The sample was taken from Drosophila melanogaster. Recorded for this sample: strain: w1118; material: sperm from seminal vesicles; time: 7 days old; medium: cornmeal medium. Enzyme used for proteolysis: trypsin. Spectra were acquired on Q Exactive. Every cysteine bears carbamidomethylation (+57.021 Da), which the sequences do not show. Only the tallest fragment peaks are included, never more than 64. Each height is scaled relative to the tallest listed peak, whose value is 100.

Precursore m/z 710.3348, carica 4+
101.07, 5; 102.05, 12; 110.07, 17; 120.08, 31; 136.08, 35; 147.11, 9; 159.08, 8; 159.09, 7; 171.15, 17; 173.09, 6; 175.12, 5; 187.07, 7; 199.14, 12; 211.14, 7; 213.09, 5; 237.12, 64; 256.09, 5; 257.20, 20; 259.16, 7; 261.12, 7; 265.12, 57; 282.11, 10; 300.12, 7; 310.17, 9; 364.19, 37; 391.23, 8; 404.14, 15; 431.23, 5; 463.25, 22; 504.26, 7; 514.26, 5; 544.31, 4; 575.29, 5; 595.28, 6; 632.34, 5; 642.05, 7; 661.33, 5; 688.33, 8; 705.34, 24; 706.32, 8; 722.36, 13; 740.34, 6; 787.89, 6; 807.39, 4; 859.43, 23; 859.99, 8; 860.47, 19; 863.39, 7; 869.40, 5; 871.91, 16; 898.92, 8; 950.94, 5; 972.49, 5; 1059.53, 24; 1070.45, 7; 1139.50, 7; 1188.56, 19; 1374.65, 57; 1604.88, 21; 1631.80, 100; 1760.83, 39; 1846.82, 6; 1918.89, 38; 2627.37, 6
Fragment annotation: 102.05: immonium E, 110.07: immonium H, 120.08: immonium F, 136.08: immonium Y, 147.11: y1, 159.08: int(SA), 159.09: immonium W, 171.15: int(VV-CO), 187.07: int(GE), 199.14: int(VV), 237.12: a2, 265.12: b2, 310.17: y2, 364.19: b3, 463.25: b4, 504.26: y4, 544.31: b5-H2O, 575.29: y5, 705.34: y6-NH3, 722.36: y6, 787.89: y13^2+, 807.39: y14-H2O^2+, 859.43: y7, 871.91: y15-H2O^2+, 950.94: y17-H2O^2+, 972.49: y8, 1059.53: y9, 1188.56: y10, 1374.65: y11, 1631.80: y14, 1760.83: y15, 1918.89: y17
Suggested sequence: TYVVVGDGESAEGSIWESLHFAGHYK - 90%
Mods: none
Calculated monoisotopic mass: 2837.3297 Da
Error: -6.9 ppm
Share of listed intensity explained: 74%
Cleavages seen: 17 of 25
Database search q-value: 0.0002
Protein: transketolase (Tkt, Q9VHN7)
Organism: Drosophila melanogaster
Precursor neutral mass: 2837.310 Da
Stretches of unproven order: T1-Y2, V5-E9, S10-A11, S14-I15, G23-H24